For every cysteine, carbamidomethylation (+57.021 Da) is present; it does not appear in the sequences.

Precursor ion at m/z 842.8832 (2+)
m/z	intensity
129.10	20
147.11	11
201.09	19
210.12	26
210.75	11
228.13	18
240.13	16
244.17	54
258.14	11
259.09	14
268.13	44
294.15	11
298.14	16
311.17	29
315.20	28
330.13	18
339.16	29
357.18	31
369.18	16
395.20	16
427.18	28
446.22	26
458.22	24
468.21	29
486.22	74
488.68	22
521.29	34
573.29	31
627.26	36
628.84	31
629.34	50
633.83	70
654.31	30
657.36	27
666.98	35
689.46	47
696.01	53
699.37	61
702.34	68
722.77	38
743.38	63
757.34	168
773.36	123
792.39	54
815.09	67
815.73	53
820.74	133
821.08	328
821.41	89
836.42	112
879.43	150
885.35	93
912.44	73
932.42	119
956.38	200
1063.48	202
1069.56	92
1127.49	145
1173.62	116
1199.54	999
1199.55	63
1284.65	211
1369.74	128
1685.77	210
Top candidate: [+27.9949]-KAEEPAEEAEEEAPK
P(correct): 0.45
Alternative assignments: K[+27.9949]AEEPAEEAEEEAPK, probability 0.35; none of these, probability 0.20
The site of the modification is ambiguous.
Neutral mass: 1683.752 Da
Matched peaks, assuming the first:
a1 129.10
y1 147.11
b2-H2O 210.12
b2 228.13
y2 244.17
int. EPA 298.14
y3 315.20
int. AEE 330.13
b3-H2O 339.16
b3 357.18
a4 458.22
b4-H2O 468.21
b4 486.22
y5 573.29
int. PAEEAE 627.26
b6 654.31
y7 773.36
y11 1199.54

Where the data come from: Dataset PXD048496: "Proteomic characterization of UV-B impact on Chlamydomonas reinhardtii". The sample analysed here came from Chlamydomonas reinhardtii. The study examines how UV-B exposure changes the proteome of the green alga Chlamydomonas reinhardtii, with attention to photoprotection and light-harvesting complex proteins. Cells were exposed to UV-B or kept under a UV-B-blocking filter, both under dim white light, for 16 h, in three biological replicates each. Conditions of this sample: material: cells, membrane-enriched pellet; treatment: control (UV-B blocked); time: 16 h; medium: High Salt Medium. Protein digestion was performed with trypsin. Instrument used: Q Exactive HF.